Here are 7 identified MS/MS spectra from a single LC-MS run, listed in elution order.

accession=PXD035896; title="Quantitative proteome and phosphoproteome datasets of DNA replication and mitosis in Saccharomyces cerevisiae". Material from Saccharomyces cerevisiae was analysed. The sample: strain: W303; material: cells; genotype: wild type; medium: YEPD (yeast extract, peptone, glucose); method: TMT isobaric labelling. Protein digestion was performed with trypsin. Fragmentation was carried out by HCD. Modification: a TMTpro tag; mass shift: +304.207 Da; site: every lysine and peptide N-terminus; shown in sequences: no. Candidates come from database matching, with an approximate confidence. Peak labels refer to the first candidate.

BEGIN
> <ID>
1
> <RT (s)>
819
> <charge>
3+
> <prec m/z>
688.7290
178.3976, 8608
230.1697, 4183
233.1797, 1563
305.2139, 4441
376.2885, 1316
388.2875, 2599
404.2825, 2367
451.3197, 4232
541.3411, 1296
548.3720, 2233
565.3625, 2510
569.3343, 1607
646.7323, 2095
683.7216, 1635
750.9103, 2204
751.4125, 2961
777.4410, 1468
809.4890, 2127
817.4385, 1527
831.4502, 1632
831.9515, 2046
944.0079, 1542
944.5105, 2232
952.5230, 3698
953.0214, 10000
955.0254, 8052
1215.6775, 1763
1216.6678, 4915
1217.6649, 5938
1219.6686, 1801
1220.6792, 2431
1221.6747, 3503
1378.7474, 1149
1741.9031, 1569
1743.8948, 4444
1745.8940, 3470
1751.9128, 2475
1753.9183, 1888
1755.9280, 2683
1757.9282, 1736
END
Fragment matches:
451.3197  y1
565.3625  y2
777.4410  y4
404.2825  b1
376.2885  a1
305.2139  intact tag
Sequence: VNGIVETNRPDNK
Estimated confidence: 90%

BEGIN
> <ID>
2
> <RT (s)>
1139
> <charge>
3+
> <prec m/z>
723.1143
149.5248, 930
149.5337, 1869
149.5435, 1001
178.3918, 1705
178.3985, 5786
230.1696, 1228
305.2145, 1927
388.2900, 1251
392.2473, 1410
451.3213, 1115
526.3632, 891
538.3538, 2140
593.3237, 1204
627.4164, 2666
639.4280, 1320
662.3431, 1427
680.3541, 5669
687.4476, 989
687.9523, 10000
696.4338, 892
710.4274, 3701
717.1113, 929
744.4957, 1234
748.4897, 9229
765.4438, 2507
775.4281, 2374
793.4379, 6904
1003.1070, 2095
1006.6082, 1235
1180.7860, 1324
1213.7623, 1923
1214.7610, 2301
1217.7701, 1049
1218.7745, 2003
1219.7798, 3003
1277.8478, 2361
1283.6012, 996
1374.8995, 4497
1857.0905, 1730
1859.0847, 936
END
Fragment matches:
451.3213  y1
538.3538  y2
748.4897  y4
1180.7860  y5
1277.8478  y6
639.4280  y6++
1374.8995  y7
687.9523  y7++
744.4957  y8++
392.2473  b1
593.3237  b3
680.3541  b4
793.4379  b5
710.4274  b8++
662.3431  b4-H2O
775.4281  b5-H2O
765.4438  a5
717.1113  precursor-H2O+++
627.4164  int PPK
305.2145  intact tag
Sequence: SNSSLPPKPISK
Estimated confidence: 99%

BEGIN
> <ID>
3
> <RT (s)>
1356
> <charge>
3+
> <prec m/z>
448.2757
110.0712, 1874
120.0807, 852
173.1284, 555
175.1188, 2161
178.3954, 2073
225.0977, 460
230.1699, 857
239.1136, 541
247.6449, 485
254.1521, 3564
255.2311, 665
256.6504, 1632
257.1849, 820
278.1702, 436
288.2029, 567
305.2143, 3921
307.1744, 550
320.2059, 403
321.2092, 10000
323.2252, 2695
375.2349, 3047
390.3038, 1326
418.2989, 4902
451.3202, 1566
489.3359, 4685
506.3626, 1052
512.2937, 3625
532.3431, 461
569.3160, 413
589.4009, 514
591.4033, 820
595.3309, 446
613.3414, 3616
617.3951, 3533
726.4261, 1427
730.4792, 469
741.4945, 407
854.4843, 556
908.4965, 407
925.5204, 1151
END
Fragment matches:
175.1188  y1
288.2029  y2
375.2349  y3
512.2937  y4
256.6504  y4++
613.3414  y5
307.1744  y5++
726.4261  y6
854.4843  y7
925.5204  y8
418.2989  b1
489.3359  b2
617.3951  b3
730.4792  b4
247.6449  y4-H2O++
595.3309  y5-H2O
908.4965  y8-NH3
390.3038  a1
589.4009  a3
225.0977  int HS
239.1136  int TH
110.0712  immonium H
305.2143  intact tag
Sequence: LAQLTHSLR
Estimated confidence: 99%

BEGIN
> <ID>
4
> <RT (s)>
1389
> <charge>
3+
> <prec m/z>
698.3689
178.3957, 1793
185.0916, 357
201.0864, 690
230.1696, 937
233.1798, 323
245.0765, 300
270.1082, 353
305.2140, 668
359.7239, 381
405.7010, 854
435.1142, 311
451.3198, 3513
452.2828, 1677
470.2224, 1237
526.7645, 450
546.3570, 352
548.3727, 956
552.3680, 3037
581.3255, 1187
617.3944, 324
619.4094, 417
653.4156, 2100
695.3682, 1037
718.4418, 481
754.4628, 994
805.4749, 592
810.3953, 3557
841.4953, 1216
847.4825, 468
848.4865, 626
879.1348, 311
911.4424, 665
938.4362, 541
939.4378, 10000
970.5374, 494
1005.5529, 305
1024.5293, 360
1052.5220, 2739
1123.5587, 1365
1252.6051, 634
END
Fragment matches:
451.3198  y1
552.3680  y2
653.4156  y3
754.4628  y4
841.4953  y5
970.5374  y6
452.2828  b1
581.3255  b2
695.3682  b3
810.3953  b4
939.4378  b5
1052.5220  b6
1123.5587  b7
1252.6051  b8
911.4424  a5
1024.5293  a6
201.0864  int AE
245.0765  int DE
305.2140  intact tag
Sequence: FENDELAESTTTK
Estimated confidence: 99%

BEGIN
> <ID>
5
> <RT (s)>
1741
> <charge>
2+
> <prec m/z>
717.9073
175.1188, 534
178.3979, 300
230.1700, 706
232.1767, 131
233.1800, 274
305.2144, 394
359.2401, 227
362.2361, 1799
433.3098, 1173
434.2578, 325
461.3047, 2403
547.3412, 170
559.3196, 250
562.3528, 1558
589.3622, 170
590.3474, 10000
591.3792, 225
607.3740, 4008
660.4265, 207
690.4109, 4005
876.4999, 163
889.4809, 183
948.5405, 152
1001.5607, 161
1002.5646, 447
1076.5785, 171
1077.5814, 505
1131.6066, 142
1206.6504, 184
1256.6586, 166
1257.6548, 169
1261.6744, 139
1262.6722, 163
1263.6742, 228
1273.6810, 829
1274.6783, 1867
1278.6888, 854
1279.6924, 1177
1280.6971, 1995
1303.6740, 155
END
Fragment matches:
175.1188  y1
359.2401  y3
559.3196  y5
1001.5607  y9
434.2578  b1
547.3412  b2
660.4265  b3
876.4999  b5
1076.5785  b7
305.2144  intact tag
Sequence: ELLSEAEIAR
Estimated confidence: 90%

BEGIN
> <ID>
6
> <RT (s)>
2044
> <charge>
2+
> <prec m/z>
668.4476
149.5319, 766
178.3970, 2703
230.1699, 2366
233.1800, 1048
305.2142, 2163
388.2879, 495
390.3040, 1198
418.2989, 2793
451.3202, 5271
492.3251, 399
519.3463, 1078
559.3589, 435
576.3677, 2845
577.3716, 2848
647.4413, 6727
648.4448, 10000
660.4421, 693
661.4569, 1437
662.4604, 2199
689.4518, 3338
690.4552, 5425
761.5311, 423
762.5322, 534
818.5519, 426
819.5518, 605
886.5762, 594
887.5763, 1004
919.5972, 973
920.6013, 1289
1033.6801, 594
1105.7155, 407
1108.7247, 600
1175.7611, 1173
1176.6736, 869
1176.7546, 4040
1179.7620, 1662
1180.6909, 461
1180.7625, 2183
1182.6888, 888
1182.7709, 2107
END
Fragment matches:
451.3202  y1
647.4413  y3
418.2989  b1
519.3463  b2
576.3677  b3
689.4518  b4
390.3040  a1
661.4569  a4
305.2142  intact tag
Sequence: LTGIPVK
Estimated confidence: 90%

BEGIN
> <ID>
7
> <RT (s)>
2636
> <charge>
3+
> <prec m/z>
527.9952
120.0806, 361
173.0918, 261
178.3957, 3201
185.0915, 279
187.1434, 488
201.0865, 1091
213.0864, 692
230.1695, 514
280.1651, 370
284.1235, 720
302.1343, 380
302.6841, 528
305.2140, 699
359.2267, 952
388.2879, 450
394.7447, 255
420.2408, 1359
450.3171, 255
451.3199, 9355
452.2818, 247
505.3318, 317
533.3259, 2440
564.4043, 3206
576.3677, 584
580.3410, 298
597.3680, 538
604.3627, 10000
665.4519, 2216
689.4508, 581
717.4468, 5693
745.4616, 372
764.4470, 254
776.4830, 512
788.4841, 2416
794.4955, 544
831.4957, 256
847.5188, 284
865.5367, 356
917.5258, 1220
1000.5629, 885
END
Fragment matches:
451.3199  y1
564.4043  y2
665.4519  y3
794.4955  y4
865.5367  y5
420.2408  b1
533.3259  b2
604.3627  b3
717.4468  b4
788.4841  b5
917.5258  b6
776.4830  y4-H2O
847.5188  y5-H2O
1000.5629  b7-H2O
505.3318  a2
576.3677  a3
689.4508  a4
173.0918  int AE-CO
201.0865  int AE
284.1235  int AET-H2O
302.1343  int AET
305.2140  intact tag
Sequence: DLALAETLK
Estimated confidence: 99%